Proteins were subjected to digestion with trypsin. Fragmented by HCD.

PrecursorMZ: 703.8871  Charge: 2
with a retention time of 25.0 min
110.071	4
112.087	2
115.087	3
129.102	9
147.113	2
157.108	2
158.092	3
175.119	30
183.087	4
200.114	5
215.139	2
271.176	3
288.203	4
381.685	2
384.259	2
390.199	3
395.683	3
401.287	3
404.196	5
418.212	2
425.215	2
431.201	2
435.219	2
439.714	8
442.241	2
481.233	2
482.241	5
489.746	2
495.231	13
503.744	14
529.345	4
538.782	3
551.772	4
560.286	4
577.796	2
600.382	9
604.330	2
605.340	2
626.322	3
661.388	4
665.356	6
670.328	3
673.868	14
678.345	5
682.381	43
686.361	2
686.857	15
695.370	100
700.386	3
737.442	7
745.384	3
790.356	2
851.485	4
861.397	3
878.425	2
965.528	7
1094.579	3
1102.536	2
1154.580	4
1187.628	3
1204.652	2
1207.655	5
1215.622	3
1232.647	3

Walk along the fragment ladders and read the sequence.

With a charge of 2+, the precursor at m/z 703.8871 amounts to 1405.760 Da as a neutral molecule.

The y-ion series, read from the C-terminus, with a start of 19.018 (water plus a proton):
y1 175.119: +156.101 = R
y2 288.203: +113.084 = L/I
y3 401.287: +113.084 = L/I
y4 529.345: +128.058 = Q
y5 600.382: +71.037 = A
y6 737.442: +137.060 = H
y7 851.485: +114.043 = N
y8 965.528: +114.043 = N
y9 1094.579: +129.051 = E
y10 1207.655: +113.076 = L/I
Gap between the last y ion and the whole peptide (MH+): 199.11 = possibly A + Q (order not shown)

The b-ion series, read from the N-terminus, with a start of 1.007 (one proton):
b? 200.114: +199.107 = possibly A + Q (order not shown)
b? 442.241: +242.127 = possibly E + L/I, or K + N (order not shown)
b? 670.328: +228.087 = possibly M + P, or N + N (order not shown)
b? 878.425: +208.097 = possibly A + H (order not shown)
b? 1232.647: +354.222 = a gap that this step does not resolve
MH+ minus water minus the last b ion: 156.11 = R

Result: {199.107}LENNHAQLLR, incomplete where a mass is shown. L is written for L/I.

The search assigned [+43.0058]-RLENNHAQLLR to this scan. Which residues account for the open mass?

[+43.0058]-R weighs 199.107, for the gap of 199.107.
The peptide's calculated mass is 1405.754 Da.

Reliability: 0.99
Matched peaks: {"695.370": "parent-NH3++", "175.119": "y1+", "503.744": "b8++", "495.231": "b8-NH3++", "600.382": "y5+", "439.714": "b7++", "737.442": "y6+", "965.528": "y8+", "404.196": "b6++", "200.114": "b1+", "1207.655": "y10+", "110.071": "imm. H", "560.286": "b9++", "288.203": "y2+", "529.345": "y4+", "851.485": "y7+", "551.772": "b9-NH3++", "670.328": "b5+", "395.683": "b6-NH3++", "1094.579": "y9+", "538.782": "y9-H2O++", "158.092": "y1-NH3+", "271.176": "y2-NH3+", "1232.647": "b10+", "861.397": "b7-NH3+", "401.287": "y3+", "1215.622": "b10-NH3+", "431.201": "b7-NH3++", "1204.652": "a10+", "878.425": "b7+", "442.241": "b3+", "425.215": "b3-NH3+", "790.356": "b6-NH3+", "384.259": "y3-NH3+", "112.087": "imm. R-NH3", "604.330": "y10++", "1102.536": "b9-NH3+", "157.108": "y1-H2O+"}